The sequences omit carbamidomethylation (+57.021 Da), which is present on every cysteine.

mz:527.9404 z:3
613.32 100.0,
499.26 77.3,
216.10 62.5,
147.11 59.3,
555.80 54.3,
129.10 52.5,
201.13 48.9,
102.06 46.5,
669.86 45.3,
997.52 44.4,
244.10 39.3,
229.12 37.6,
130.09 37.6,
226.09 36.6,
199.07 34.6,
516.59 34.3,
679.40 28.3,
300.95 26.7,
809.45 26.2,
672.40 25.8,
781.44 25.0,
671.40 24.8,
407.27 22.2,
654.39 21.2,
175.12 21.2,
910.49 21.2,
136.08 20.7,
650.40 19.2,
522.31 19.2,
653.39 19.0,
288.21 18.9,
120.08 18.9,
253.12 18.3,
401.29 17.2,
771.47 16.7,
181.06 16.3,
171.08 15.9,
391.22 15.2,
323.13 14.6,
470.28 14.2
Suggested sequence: NELDLSEMKDFIK (confidence 0.99)
Mods: none
Molecular formula: C69H112N16O24S
Error: +15.0 ppm
Share of listed intensity explained: 67%
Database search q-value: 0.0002
Protein: Uncharacterized protein (RAK27_13205, A0AAW9K167)
Measured neutral mass: 1580.799 Da
Order not fixed by the main ion series: N1-E2, K9-D10, F11-I12
Annotated peaks: 102.06 [imm E], 120.08 [imm F], 129.10 [y1-H2O], 130.09 [y1-NH3], 147.11 [y1], 201.13 [LS internal], 216.10 [a2], 226.09 [b2-H2O], 229.12 [LD internal], 244.10 [b2], 391.22 [y6++], 407.27 [y3], 499.26 [y8++], 555.80 [y9++], 613.32 [y10++], 650.40 [y5], 669.86 [y11++], 781.44 [y6], 910.49 [y7], 997.52 [y8]

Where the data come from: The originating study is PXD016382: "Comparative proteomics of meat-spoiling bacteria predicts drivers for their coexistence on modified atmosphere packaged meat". Recorded for this sample: material: bacterial cells; medium: meat simulation medium; time: exponential growth phase. The peptides come from proteins digested with trypsin. Recorded with HCD fragmentation (instrument: Q Exactive HF-X).